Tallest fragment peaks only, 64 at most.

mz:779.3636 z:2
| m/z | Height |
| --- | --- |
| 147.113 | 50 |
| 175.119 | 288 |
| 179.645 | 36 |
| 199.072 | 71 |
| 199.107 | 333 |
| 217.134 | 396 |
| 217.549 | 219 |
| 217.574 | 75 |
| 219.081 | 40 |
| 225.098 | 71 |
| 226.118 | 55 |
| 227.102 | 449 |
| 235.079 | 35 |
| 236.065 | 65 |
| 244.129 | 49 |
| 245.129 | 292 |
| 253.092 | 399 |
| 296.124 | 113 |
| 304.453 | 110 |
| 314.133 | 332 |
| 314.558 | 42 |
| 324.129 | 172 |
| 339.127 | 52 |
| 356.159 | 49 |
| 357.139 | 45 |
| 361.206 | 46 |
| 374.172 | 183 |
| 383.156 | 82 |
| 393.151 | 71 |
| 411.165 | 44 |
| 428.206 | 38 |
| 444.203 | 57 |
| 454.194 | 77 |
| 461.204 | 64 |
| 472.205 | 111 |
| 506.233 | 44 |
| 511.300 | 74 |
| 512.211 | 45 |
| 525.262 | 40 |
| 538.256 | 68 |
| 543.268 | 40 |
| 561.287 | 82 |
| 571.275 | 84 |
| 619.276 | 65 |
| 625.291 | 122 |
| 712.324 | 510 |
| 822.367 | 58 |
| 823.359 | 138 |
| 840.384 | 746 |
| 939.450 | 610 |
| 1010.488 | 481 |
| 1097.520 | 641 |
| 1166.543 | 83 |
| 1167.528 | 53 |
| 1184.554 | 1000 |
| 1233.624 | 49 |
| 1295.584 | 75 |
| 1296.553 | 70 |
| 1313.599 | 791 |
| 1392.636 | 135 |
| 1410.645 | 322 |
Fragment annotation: y11 (1184.55) | y12 (1313.60) | y7 (840.38) | y10 (1097.52) | y8 (939.45) | y6 (712.32) | y9 (1010.49) | int(PE) (227.10) | a2 (217.13) | int(PE-CO) (199.11) | int(PES) (314.13) | y13 (1410.65) | b2 (245.13) | y1 (175.12) | b3 (374.17) | y7-NH3 (823.36) | y13-H2O (1392.64) | y5 (625.29) | int(PES-H2O) (296.12) | int(PESSA) (472.21) | int(PESSAV) (571.28) | y11-H2O (1166.54) | y12-H2O (1295.58) | y12-NH3 (1296.55) | y4 (538.26) | b6 (619.28) | b4 (461.20) | y7-H2O (822.37) | y11-NH3 (1167.53) | b3-H2O (356.16)
Suggested sequence: FPESSAVQSSSFER
How sure: confident, 99%
Calculated mass: 1556.7107 Da
Mass error: +1.2 ppm
Share of listed intensity explained: 78%
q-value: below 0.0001
Source protein: SAFB-like transcription modulator (SLTM, Q9NWH9)
Location: 779-792
Species: Homo sapiens
Precursor neutral mass: 1556.713 Da
Order not shown by the fragments: S11-E13

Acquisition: The sample was prepared from Homo sapiens. Sample conditions: material: cells; extract: streptavidin pull-down of biotinylated proteins. Enzyme used for proteolysis: trypsin. The measurements were made on Q Exactive HF. Processing: isotope clusters collapsed and converted to charge 1; other peaks left as measured.